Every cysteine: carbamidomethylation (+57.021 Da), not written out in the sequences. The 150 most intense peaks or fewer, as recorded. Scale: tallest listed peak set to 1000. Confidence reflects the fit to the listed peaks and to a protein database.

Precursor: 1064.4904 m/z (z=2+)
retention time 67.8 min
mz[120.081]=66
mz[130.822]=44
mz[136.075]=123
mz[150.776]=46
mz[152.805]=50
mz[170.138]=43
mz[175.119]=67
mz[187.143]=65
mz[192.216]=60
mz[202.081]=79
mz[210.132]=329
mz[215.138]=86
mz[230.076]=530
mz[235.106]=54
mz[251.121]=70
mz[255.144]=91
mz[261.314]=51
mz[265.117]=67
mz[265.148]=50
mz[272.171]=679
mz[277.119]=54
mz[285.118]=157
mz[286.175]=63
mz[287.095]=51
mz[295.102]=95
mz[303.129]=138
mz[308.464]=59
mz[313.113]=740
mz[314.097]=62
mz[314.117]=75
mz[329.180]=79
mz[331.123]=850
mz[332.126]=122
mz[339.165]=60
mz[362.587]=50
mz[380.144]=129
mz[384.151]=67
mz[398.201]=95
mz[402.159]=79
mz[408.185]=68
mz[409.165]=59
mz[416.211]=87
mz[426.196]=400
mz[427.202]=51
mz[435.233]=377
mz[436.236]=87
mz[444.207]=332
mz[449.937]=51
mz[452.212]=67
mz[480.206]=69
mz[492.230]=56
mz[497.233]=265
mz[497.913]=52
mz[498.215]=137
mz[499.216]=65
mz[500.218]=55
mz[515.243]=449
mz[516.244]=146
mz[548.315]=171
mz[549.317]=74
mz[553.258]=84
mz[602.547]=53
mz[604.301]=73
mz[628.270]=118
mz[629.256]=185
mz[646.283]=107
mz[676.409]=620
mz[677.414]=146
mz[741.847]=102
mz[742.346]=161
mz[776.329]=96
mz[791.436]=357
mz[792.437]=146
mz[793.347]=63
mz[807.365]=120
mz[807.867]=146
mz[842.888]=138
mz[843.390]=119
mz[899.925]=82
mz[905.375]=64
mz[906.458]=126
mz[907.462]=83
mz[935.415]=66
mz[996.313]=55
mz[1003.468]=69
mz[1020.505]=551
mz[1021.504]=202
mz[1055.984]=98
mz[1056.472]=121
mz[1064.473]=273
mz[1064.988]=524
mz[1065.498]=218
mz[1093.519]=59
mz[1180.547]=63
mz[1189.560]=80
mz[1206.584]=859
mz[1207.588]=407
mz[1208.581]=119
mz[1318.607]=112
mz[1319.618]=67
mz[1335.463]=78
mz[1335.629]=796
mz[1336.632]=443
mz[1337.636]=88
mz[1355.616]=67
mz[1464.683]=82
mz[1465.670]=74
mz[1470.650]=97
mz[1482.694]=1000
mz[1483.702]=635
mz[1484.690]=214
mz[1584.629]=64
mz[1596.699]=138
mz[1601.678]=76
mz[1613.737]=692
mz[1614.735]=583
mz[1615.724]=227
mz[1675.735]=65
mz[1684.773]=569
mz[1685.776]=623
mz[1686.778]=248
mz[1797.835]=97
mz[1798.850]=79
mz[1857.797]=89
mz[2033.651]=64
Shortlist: {"DNTLAMFEWNDDKLYPR": "confident, 99%"}
Formula: C95H138N24O30S | Calculated mass: 2126.9731 Da | Precursor mass error: -3.2 ppm | Bond coverage: 15 of 16 | Cleavage: one end was not made by the enzyme
Fragment assignments:
y11	1482.694
y9	1206.584
b3	331.123
y10	1335.629
b3-H2O	313.113
y12	1613.737
y2	272.171
y11 isotope	1483.702
y13 isotope	1685.776
y5	676.409
y12 isotope	1614.735
y13	1684.773
y8	1020.505
b2	230.076
b5	515.243
y10 isotope	1336.632
y9 isotope	1207.588
b4-H2O	426.196
y3	435.233
y6	791.436
b4	444.207
b5-H2O	497.233
y13 2nd isotope	1686.778
y8 isotope	1021.504
b6-NH3	629.256
y4	548.315
y11++ isotope	742.346
b5 isotope	516.244
y6 isotope	792.437
y12++ isotope	807.867
y5 isotope	677.414
y13++	842.888
y12-NH3	1596.699
a3	303.129
b5-NH3	498.215
y7	906.458
immonium Y	136.075
b3 isotope	332.126
y12++	807.365
y9 2nd isotope	1208.581
y13++ isotope	843.390
b6-H2O	628.270
y10-NH3	1318.607
b6	646.283
y11++	741.847
precursor-NH3++	1055.984
y14	1797.835
b7-NH3	776.329
y2-NH3	255.144
y10 2nd isotope	1337.636
y3 isotope	436.236
a4	416.211
int(TL)	215.138
y7 isotope	907.462
y11-H2O	1464.683
y9-NH3	1189.560
a2	202.081
int(NTL)	329.180
y14 isotope	1798.850
b3-H2O isotope	314.117
y4 isotope	549.317
y8-NH3	1003.468
y10-NH3 isotope	1319.618
y1	175.119
immonium F	120.081
b14-H2O	1675.735
b5-NH3 isotope	499.216
int(TL-CO)	187.143
b8-NH3	905.375
int(TLA)	286.175
b7	793.347
b3-NH3	314.097
int(FE)	277.119
b4-H2O isotope	427.202

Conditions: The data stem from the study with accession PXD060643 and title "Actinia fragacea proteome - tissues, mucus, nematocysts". The sample derives from Actinia fragacea. Sample conditions: extract: SDT buffer protein extract, trypsin digest. Digestion protease: trypsin. Instrument for these spectra: Q Exactive HF.